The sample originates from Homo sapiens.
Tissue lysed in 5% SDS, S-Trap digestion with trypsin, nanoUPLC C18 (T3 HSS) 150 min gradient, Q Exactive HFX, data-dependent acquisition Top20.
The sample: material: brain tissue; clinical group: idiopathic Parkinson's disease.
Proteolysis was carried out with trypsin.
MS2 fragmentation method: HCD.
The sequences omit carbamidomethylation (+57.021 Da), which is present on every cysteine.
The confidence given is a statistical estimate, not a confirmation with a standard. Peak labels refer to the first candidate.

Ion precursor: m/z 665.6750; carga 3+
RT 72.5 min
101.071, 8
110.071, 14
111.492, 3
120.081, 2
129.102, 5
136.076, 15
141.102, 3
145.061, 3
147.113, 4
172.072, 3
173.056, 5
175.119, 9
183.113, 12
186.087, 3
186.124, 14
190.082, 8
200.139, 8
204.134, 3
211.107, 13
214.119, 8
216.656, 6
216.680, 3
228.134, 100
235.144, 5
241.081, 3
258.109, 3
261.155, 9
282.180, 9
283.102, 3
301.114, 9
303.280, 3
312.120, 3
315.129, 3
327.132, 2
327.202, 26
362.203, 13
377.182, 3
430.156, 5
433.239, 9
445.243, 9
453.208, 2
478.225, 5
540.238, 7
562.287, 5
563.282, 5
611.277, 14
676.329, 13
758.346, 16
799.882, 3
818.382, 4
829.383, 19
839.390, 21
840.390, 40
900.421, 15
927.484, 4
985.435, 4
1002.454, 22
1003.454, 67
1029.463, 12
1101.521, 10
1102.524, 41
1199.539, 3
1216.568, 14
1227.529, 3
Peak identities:
101.071,imm Q
110.071,imm H
129.102,y1-H2O+
147.113,y1+
478.225,b8++
799.882,b14++
818.382,b7+
927.484,y8+
Candidate: RMESSINHISQTVDIHK
Assignment confidence: strong, 90%
Alternatives: none
PTMs: none | Elemental formula: C83H139N27O28S | Calculated monoisotopic mass: 1994.0004 Da | Precursor error: +1.4 ppm | Intensity explained: 7%
Probably co-isolated: DGQEAAFASYDR, 2+, precursor 665.29. Ions: b2+ 173.056, y1+ 175.119, b3+ 301.114, b4+ 430.156, y3+ 453.208, y4+ 540.238, y5+ 611.277, y6+ 758.346, y7+ 829.383, y8+ 900.421, y9+ 1029.463